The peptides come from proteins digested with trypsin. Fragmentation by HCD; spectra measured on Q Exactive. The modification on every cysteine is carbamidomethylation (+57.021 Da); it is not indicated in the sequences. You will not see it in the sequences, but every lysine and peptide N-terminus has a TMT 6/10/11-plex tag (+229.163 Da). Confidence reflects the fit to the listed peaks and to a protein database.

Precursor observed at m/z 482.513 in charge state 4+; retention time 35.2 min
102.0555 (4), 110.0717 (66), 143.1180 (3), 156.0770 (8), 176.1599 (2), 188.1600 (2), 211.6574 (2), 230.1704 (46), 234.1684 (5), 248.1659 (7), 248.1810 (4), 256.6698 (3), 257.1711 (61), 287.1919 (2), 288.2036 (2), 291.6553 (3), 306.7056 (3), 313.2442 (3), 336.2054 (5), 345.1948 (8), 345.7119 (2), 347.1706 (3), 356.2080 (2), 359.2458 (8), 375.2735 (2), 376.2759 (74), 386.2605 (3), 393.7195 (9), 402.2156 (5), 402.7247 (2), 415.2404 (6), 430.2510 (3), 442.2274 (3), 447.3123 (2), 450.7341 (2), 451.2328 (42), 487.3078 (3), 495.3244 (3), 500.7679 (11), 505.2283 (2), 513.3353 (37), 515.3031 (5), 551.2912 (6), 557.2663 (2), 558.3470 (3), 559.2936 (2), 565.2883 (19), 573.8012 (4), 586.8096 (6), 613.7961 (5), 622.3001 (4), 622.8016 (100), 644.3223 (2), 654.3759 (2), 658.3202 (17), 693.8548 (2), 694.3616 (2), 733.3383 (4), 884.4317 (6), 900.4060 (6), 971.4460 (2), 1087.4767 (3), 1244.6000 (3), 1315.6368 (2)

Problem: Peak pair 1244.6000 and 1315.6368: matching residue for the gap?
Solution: Observed difference: 71.0368. Matching residue: alanine (A). Residue mass: 71.0371.

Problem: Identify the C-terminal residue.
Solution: Lysine (K).

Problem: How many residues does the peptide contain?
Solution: It has 13 residues.

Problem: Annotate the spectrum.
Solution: 622.8016 b9^2; 376.2759 y1; 110.0717 imm H; 257.1711 y2^2; 230.1704 cleaved tag; 451.2328 b6^2; 513.3353 y2; 565.2883 b8^2; 658.3202 b10^2; 500.7679 b7^2; 393.7195 b5^2; 359.2458 y1-17; 345.1948 b1; 884.4317 b6-17; 402.2156 b2; 515.3031 b3; 613.7961 b9-18^2; 336.2054 b4^2; 102.0555 imm E; 1244.6000 b9; 306.7056 y3^2; 495.3244 y2-18; 487.3078 a3; 442.2274 b6-18^2; 654.3759 b4-17; 1315.6368 b10

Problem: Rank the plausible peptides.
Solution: DGLRDDVEDAVHK - 99%

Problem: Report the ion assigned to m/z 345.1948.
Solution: Peak m/z 345.1948 -> b1: the first residue (D), charge 1+.

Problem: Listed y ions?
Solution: y1, y2 and y3.

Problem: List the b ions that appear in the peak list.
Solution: b1, b2, b3, b4, b5, b6, b7, b8, b9 and b10.